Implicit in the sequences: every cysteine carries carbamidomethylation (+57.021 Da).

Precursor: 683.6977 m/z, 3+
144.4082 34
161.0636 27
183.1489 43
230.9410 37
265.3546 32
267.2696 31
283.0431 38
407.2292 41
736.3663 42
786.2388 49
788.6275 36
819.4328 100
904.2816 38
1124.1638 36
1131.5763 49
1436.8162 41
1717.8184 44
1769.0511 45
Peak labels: y3 +YPK at 407.2292, y8 at 819.4328, b7 at 736.3663, b11 at 1131.5763
Top candidate: IAAFFGEPIQGVGGAVQYPK - tentative

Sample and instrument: The sample was taken from Sparus aurata. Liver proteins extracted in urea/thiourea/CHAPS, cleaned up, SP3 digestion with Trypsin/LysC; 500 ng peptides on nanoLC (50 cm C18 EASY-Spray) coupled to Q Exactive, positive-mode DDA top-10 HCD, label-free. The sample: material: liver; trial: net handling; time: 45 days. For digestion, trypsin was used. What were the spectra measured on? Q Exactive.